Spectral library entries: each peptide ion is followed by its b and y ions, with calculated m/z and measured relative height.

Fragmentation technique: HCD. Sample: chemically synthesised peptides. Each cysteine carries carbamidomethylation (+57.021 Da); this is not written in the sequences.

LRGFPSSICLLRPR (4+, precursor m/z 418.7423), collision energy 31
175.119;7 [y1]
237.645;1 [b4^2+]
270.192;5 [b2]
271.182;2 [y4^2+]
272.172;29 [y2]
286.171;9 [b5^2+]
327.214;14 [b3]
327.724;5 [y5^2+]
329.687;2 [b6^2+]
400.229;10 [y10^3+]
407.739;50 [y6^2+]
428.273;3 [y3]
464.281;36 [y7^2+]
474.282;100 [b4]
507.797;83 [y8^2+]
541.357;2 [y4]
551.313;80 [y9^2+]
599.840;14 [y10^2+]
654.441;3 [y5]
658.367;4 [b6]
745.399;3 [b7]
814.472;4 [y6]
858.483;1 [b8]

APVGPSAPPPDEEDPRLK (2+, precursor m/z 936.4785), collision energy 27
169.097;3 [b2]
268.166;2 [b3]
325.187;5 [b4]
509.272;4 [b6]
513.351;100 [y4]
580.309;35 [b7]
628.378;2 [y5]
646.828;13 [y11^2+]
677.362;3 [b8]
682.346;1 [y12^2+]
757.420;1 [y6]
774.389;6 [y14^2+]
802.899;12 [y15^2+]
806.884;1 [b16^2+]
852.434;2 [y16^2+]
863.426;1 [b17^2+]
886.463;6 [y7]
900.960;6 [y17^2+]
986.494;4 [b11]
1098.543;2 [y9]
1195.595;8 [y10]
1292.648;53 [y11]
1359.606;25 [b14]
1363.685;3 [y12]
1450.717;1 [y13]
1547.770;3 [y14]
1604.792;3 [y15]
1703.860;1 [y16]

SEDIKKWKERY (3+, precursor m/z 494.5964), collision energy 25
182.081;1 [y1]
217.082;17 [b2]
332.109;7 [b3]
391.203;4 [y5^2+]
444.235;2 [b7^2+]
445.193;2 [b4]
455.251;5 [y6^2+]
467.225;5 [y3]
508.282;3 [b8^2+]
519.298;12 [y7^2+]
575.840;19 [y8^2+]
595.320;5 [y4]
633.354;100 [y9^2+]
697.875;13 [y10^2+]
701.383;2 [b6]
781.399;5 [y5]
909.494;3 [y6]

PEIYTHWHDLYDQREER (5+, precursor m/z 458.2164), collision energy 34
175.119;16 [y1]
217.106;2 [y3^2+]
227.103;26 [b2]
304.162;16 [y2]
340.187;10 [b3]
355.503;2 [b8^3+]
359.186;100 [y5^2+]
370.184;2 [y8^3+]
371.182;1 [b6^2+]
393.845;10 [b9^3+]
416.699;16 [y6^2+]
433.204;7 [y3]
454.213;4 [y10^3+]
498.231;32 [y7^2+]
516.239;3 [y11^3+]
524.237;2 [b12^3+]
554.773;23 [y8^2+]
561.926;8 [y12^3+]
590.265;16 [b9^2+]
595.608;4 [y13^3+]
612.286;14 [y9^2+]
646.807;3 [b10^2+]
649.963;3 [y14^3+]
680.816;19 [y10^2+]
717.364;3 [y5]
728.338;2 [b11^2+]
741.357;2 [b6]
773.855;20 [y11^2+]
842.385;2 [y12^2+]
927.436;2 [b7]

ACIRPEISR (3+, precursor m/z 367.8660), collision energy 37
175.119;50 [y1]
232.075;9 [b2]
262.151;18 [y2]
301.169;14 [y5^2+]
375.235;32 [y3]
379.219;21 [y6^2+]
435.761;52 [y7^2+]
504.278;15 [y4]
515.777;29 [y8^2+]
601.330;100 [y5]

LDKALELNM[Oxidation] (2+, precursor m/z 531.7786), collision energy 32
166.053;100 [y1]
229.118;14 [b2]
280.096;63 [y2]
335.692;2 [b6^2+]
357.213;11 [b3]
392.234;3 [b7^2+]
393.180;12 [y3]
428.250;36 [b4]
449.256;1 [b8^2+]
522.223;3 [y4]
541.334;29 [b5]
635.307;2 [y5]
670.377;45 [b6]
706.344;1 [y6]
783.461;18 [b7]
834.439;9 [y7]
897.504;6 [b8]
949.466;8 [y8]

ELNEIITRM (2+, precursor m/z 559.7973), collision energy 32
150.058;2 [y1]
243.134;7 [b2]
306.159;10 [y2]
357.177;14 [b3]
407.207;37 [y3]
486.219;8 [b4]
520.291;100 [y4]
599.304;2 [b5]
633.375;60 [y5]
762.418;31 [y6]
876.461;62 [y7]
989.545;1 [y8]

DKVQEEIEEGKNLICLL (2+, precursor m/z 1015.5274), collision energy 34
132.102;6 [y1]
244.129;86 [b2]
245.186;21 [y2]
343.198;100 [b3]
405.217;53 [y3]
471.256;30 [b4]
518.301;6 [y4]
600.299;33 [b5]
700.339;40 [b12^2+]
729.341;40 [b6]
756.881;33 [b13^2+]
813.423;11 [b14^2+]
842.425;43 [b7]
873.523;7 [y7]
893.438;15 [b15^2+]
930.544;19 [y8]
971.468;26 [b8]
1059.587;13 [y9]
1100.511;26 [b9]
1157.532;15 [b10]
1188.629;14 [y10]
1285.627;11 [b11]
1301.713;6 [y11]
1399.670;3 [b12]

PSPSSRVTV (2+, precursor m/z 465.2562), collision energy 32
118.086;2 [y1]
185.092;15 [b2]
219.134;1 [y2]
373.214;9 [y7^2+]
561.336;3 [y5]
648.367;13 [y6]
745.420;100 [y7]

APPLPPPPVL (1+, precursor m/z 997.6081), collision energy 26
266.150;1 [b3]
379.234;3 [b4]
425.276;9 [y4]
476.287;8 [b5]
522.329;9 [y5]
573.340;4 [b6]
619.381;100 [y6]
670.392;1 [b7]
829.518;2 [y8]
866.513;2 [b9]
926.571;4 [y9]

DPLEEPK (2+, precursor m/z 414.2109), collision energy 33
147.113;16 [y1]
213.087;17 [b2]
244.166;100 [y2]
326.171;6 [b3]
356.697;27 [y6^2+]
373.208;6 [y3]
455.214;3 [b4]
502.251;30 [y4]
584.256;1 [b5]
615.335;37 [y5]
712.388;3 [y6]

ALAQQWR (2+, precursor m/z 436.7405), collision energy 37
175.119;29 [y1]
185.128;36 [b2]
256.166;2 [b3]
361.198;16 [y2]
489.257;25 [y3]
617.315;30 [y4]
688.353;100 [y5]
801.437;4 [y6]

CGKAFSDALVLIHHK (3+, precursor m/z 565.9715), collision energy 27
147.113;18 [y1]
218.059;3 [b2]
284.172;32 [y2]
324.203;17 [y5^2+]
373.737;33 [y6^2+]
383.663;25 [b7^2+]
419.182;68 [b8^2+]
421.231;36 [y3]
430.279;14 [y7^2+]
465.798;7 [y8^2+]
475.724;44 [b9^2+]
525.258;33 [b10^2+]
534.315;56 [y4]
564.260;4 [b5]
581.800;9 [b11^2+]
640.362;4 [y11^2+]
647.399;100 [y5]
675.880;18 [y12^2+]
706.871;19 [b13^2+]
746.467;82 [y6]
766.319;16 [b7]
775.401;13 [b14^2+]
837.356;91 [b8]
859.551;20 [y7]
950.440;76 [b9]
1049.508;18 [b10]
1275.677;5 [b12]